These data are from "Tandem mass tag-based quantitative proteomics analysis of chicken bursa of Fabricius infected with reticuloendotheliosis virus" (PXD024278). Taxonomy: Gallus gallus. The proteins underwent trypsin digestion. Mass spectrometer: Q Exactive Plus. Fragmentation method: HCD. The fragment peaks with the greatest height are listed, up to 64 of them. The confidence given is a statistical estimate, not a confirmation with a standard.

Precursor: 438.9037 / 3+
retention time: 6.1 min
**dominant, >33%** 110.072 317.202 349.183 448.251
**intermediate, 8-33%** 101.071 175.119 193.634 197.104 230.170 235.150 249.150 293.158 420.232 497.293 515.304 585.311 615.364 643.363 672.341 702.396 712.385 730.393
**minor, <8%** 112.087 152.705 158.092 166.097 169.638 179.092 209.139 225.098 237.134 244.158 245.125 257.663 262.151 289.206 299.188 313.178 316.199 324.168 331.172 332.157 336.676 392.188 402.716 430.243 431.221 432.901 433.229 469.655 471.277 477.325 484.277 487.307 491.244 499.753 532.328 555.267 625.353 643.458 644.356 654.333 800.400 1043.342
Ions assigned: 101.071 -> immonium Q | 110.072 -> immonium H | 112.087 -> immonium R-NH3 | 158.092 -> y1-NH3 | 175.119 -> y1 | 197.104 -> internal-SH-CO | 209.139 -> internal-HV-CO | 225.098 -> internal-SH | 230.170 -> whole tag | 237.134 -> internal-HV | 245.125 -> y2-NH3 | 262.151 -> y2 | 289.206 -> a1 | 293.158 -> y5++ | 317.202 -> b1 | 324.168 -> internal-SHV | 331.172 -> y3-H2O | 332.157 -> y3-NH3 | 336.676 -> y6++ | 349.183 -> y3 | 392.188 -> y7-NH3++ | 430.243 -> y4-H2O | 431.221 -> y4-NH3 | 432.901 -> precursor-H2O+++ | 433.229 -> precursor-NH3+++ | 448.251 -> y4 | 487.307 -> a3 | 491.244 -> y9-NH3++ | 497.293 -> b3-H2O | 499.753 -> y9++ | 515.304 -> b3 | 585.311 -> y5 | 615.364 -> a4 | 625.353 -> b4-H2O | 643.363 -> b4 | 654.333 -> y6-H2O | 672.341 -> y6 | 702.396 -> a5 | 712.385 -> b5-H2O | 730.393 -> b5 | 800.400 -> y7
ID: (tmt)-SPTQSHVSSR
Estimated probability: 99%
Molecular formula: C51[13C]4H92N17[15N]O19
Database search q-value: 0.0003
Order taken from the database: P2-T3